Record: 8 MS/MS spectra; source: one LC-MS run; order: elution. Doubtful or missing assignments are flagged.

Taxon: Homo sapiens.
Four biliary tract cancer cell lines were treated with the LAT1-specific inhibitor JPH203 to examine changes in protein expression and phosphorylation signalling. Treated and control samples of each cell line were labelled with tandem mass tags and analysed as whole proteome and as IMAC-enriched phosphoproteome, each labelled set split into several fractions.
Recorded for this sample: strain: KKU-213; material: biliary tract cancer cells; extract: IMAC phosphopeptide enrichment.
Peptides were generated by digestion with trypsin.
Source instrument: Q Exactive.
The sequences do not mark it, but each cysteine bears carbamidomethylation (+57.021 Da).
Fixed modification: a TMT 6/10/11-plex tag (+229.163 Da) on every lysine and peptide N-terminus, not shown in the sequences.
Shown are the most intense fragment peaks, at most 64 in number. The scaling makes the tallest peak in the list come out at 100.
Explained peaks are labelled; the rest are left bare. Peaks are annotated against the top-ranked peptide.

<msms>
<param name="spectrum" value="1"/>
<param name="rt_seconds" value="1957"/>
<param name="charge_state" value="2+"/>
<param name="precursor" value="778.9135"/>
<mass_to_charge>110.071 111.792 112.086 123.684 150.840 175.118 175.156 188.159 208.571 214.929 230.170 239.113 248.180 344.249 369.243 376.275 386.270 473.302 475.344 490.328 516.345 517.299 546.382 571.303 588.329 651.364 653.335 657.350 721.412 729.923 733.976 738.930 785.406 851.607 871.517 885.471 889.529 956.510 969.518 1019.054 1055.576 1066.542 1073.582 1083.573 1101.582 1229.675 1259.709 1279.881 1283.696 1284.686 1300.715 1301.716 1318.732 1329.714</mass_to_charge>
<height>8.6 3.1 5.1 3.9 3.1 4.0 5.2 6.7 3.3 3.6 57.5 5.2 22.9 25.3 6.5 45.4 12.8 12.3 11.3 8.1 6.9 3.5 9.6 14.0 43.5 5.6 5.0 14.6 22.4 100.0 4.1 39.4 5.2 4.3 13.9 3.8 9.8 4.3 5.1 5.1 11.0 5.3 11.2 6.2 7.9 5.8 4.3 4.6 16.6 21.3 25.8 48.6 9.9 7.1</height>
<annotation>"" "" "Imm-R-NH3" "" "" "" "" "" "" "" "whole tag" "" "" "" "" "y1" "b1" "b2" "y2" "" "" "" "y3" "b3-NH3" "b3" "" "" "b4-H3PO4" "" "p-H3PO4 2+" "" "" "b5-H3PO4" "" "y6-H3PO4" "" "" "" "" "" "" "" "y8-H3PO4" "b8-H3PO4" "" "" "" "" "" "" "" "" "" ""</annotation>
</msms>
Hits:
* RSDS[+79.9663]QQAVK, 99%
Molecular formula: C56[13C]8H112N17[15N]2O23P
Theoretical neutral mass: 1555.8125 Da
Precursor mass error: -0.0 ppm
Bond coverage: 6 of 8
Species: Homo sapiens
Residues whose order the peaks leave open: S4-Q6

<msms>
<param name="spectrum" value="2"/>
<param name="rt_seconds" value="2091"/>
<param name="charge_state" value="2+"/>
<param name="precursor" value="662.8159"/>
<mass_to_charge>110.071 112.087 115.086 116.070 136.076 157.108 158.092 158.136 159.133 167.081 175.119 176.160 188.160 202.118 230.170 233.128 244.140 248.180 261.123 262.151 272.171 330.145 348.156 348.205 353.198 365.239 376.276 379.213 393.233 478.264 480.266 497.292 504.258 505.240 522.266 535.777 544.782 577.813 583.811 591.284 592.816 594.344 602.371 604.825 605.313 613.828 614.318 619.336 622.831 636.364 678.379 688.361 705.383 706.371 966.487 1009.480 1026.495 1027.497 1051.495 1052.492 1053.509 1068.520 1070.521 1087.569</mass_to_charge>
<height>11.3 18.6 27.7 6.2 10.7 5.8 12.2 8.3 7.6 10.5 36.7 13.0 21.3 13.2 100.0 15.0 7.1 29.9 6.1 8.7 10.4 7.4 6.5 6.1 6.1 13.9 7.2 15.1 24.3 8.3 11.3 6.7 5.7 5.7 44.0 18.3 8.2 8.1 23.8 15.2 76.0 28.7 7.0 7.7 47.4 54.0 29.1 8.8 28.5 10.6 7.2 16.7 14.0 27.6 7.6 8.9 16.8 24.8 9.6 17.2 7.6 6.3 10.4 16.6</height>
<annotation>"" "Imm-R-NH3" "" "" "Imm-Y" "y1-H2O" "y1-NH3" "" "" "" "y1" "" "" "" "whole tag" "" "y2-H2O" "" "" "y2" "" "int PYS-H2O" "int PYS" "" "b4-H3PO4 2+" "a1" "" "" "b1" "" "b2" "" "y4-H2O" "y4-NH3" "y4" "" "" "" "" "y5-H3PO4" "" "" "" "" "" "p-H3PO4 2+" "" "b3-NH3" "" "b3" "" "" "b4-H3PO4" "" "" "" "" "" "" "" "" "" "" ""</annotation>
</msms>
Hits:
* YSRS[+79.9663]PYSR, 98%
Molecular formula: C52[13C]4H87N15[15N]O19P
Theoretical neutral mass: 1323.6176 Da
Precursor mass error: -0.2 ppm
Bond coverage: 6 of 7
Species: Homo sapiens
Residues whose order the peaks leave open: P5-Y6

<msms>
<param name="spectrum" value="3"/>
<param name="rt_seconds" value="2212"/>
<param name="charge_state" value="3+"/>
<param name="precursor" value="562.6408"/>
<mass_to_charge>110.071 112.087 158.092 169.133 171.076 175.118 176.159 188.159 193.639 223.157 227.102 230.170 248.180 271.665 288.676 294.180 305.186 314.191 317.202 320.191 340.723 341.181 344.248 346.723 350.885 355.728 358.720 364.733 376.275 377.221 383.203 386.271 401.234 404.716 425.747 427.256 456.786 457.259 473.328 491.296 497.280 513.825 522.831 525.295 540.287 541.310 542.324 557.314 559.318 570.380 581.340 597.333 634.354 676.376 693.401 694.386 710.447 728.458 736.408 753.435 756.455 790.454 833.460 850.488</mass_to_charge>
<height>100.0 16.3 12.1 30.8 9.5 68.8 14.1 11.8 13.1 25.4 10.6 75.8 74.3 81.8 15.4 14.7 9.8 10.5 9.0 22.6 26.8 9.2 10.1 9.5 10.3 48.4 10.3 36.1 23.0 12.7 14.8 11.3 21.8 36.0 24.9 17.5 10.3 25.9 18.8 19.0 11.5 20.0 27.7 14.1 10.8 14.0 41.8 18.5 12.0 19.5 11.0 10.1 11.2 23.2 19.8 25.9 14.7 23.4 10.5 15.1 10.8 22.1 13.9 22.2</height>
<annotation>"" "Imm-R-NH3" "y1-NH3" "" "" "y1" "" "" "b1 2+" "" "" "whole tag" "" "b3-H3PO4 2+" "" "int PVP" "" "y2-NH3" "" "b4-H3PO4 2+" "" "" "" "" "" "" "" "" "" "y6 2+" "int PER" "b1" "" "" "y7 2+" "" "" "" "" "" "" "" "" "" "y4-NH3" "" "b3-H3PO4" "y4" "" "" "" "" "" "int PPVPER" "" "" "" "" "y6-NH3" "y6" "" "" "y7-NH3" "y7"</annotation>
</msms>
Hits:
* RSS[+79.9663]PVPPVPERR, 90%
* RS[+79.9663]SPVPPVPERR, 5%
Molecular formula: C67[13C]4H122N22[15N]O22P
Theoretical neutral mass: 1684.8977 Da
Precursor mass error: +1.7 ppm
Bond coverage: 5 of 11
Species: Homo sapiens
Residues whose order the peaks leave open: S2-V5, P7-V8, P9-R11

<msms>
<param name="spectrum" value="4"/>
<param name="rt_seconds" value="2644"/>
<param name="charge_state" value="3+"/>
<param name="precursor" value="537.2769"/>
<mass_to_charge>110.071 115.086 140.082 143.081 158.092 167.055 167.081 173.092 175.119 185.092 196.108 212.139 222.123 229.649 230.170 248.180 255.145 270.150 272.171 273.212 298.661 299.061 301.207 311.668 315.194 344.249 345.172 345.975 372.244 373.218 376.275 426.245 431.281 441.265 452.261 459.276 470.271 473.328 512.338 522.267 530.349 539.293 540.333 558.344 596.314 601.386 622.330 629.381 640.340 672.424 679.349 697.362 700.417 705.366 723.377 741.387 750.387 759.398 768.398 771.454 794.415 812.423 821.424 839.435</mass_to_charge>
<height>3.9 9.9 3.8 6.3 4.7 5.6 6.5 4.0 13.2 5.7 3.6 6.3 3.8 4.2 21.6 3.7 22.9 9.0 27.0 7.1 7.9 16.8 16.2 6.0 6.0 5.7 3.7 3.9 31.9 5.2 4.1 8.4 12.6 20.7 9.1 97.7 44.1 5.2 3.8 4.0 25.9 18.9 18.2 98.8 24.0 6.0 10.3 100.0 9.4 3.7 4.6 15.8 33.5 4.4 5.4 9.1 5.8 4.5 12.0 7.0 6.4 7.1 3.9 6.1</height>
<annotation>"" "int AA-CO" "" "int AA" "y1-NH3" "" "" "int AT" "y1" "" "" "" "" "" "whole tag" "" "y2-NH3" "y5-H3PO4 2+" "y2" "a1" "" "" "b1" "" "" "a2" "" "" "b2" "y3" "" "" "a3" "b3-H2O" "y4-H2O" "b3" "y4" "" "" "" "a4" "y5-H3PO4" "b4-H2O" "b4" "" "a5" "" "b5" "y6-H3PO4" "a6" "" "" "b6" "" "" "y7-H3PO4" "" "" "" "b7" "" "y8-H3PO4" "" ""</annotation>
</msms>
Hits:
* AASVAAATTS[+79.9663]PTPR, 98%
Molecular formula: C62[13C]4H114N18[15N]O25P
Theoretical neutral mass: 1608.8075 Da
Precursor mass error: +0.8 ppm
Bond coverage: 11 of 13
Species: Homo sapiens
Residues whose order the peaks leave open: T8-S10

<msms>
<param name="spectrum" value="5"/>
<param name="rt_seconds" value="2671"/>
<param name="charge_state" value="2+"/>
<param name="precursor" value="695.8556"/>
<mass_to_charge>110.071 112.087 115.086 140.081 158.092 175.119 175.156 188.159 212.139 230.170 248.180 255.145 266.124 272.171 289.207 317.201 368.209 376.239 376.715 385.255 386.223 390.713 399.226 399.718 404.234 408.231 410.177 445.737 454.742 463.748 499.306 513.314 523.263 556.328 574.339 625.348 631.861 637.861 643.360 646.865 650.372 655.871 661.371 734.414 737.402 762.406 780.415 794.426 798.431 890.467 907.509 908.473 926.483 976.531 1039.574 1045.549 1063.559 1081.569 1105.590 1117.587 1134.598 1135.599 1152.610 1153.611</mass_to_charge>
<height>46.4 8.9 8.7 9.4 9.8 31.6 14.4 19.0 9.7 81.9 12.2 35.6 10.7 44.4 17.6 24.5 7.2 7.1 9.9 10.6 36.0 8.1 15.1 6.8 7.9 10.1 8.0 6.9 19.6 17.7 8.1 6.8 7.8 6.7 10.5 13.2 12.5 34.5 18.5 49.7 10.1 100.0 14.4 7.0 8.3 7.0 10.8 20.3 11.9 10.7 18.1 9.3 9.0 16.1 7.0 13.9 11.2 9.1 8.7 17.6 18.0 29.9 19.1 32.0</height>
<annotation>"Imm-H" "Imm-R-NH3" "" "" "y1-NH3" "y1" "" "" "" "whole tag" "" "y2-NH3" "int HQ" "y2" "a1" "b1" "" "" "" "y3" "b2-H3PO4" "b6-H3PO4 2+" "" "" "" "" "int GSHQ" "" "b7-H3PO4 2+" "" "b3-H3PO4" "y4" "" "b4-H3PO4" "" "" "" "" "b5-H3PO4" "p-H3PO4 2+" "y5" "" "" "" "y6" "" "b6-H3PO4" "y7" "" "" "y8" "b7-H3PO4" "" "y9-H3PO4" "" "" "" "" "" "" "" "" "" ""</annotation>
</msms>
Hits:
* SS[+79.9663]LGSHQLPR, 99%
Molecular formula: C53[13C]4H97N17[15N]O20P
Theoretical neutral mass: 1389.6969 Da
Precursor mass error: -0.2 ppm
Bond coverage: 9 of 9
Species: Homo sapiens
Residues whose order the peaks leave open: none

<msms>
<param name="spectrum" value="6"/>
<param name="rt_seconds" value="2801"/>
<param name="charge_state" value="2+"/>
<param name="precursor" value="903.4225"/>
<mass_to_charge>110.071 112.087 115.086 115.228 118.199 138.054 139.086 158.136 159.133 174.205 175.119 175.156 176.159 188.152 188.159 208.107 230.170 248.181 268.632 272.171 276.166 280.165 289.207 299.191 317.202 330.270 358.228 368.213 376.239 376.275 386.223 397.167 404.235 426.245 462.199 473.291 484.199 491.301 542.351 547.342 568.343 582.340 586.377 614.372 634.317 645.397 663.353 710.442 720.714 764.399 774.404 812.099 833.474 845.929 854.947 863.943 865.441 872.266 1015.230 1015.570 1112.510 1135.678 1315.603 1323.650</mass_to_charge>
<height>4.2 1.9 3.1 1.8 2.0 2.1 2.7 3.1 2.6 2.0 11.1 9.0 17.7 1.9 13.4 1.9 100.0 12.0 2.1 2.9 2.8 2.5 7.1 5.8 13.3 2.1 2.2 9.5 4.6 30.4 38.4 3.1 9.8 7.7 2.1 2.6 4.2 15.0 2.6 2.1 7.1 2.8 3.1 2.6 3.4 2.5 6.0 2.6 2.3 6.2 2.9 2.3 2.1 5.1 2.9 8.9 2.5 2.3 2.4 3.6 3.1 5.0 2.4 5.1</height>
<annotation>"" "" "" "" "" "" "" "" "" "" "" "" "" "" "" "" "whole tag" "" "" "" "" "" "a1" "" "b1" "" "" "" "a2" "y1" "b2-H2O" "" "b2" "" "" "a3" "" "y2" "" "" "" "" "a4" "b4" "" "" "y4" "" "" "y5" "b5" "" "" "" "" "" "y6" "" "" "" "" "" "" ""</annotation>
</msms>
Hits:
* SSPICS[+79.9663]TTGDDK, 90%
Molecular formula: C65[13C]8H123N16[15N]2O30PS
Theoretical neutral mass: 1804.8320 Da
Precursor mass error: -0.9 ppm
Bond coverage: 9 of 11
Species: Homo sapiens
Residues whose order the peaks leave open: P3-I4, G9-D10

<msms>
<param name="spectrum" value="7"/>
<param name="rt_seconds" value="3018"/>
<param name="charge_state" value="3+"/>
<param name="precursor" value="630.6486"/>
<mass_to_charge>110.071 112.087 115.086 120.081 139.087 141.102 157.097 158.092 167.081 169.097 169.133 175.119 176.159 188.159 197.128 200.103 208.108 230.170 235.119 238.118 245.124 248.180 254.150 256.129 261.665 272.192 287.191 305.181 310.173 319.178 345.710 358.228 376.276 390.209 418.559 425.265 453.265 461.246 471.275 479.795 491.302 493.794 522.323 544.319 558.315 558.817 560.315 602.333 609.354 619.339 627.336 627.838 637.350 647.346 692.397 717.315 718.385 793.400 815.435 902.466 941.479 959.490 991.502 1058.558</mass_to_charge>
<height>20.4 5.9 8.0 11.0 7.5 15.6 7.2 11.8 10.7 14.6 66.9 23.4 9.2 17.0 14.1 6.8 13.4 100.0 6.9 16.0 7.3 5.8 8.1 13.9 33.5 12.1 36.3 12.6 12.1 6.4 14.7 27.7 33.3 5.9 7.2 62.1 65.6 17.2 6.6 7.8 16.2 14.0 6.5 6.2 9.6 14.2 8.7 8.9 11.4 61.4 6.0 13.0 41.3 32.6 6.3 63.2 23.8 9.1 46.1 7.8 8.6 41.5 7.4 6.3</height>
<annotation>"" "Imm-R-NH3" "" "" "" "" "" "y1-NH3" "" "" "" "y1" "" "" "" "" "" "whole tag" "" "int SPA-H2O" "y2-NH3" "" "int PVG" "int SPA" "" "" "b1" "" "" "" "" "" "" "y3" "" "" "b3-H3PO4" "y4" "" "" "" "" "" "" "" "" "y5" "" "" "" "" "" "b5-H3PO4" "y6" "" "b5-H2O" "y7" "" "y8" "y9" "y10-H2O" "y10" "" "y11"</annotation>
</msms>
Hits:
* GPS[+79.9663]PSPVGSPASVAQSR, 60%
* GPSPS[+79.9663]PVGSPASVAQSR, 40%
Species: Homo sapiens

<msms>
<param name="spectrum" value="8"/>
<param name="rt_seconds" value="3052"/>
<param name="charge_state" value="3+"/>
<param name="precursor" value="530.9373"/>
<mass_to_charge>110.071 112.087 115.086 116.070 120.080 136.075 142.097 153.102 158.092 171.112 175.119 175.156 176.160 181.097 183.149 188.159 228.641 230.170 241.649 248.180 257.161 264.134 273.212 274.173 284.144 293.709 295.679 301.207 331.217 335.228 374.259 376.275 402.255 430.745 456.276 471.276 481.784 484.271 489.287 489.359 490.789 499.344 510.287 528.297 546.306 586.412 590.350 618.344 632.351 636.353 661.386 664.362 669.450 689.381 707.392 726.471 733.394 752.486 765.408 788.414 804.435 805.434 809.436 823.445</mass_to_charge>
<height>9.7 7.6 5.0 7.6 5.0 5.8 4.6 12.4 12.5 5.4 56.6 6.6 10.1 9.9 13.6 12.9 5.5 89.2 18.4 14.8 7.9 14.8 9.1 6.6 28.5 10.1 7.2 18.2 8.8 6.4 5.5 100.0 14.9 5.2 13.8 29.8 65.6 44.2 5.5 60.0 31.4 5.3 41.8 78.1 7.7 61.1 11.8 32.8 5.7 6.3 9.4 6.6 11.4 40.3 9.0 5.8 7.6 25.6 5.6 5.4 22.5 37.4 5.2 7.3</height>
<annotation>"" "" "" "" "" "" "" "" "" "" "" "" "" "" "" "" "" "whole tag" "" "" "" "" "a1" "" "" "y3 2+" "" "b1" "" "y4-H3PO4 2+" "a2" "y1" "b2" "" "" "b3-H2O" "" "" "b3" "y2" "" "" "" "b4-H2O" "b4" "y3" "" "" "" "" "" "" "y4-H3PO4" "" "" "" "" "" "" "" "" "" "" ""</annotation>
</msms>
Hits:
* ATSGPT[+79.9663]T[+79.9663]PLK, 95%
Molecular formula: C58[13C]8H115N13[15N]2O25P2
Theoretical neutral mass: 1589.7873 Da
Precursor mass error: +1.7 ppm
Bond coverage: 7 of 9
Species: Homo sapiens
Residues whose order the peaks leave open: P5-T7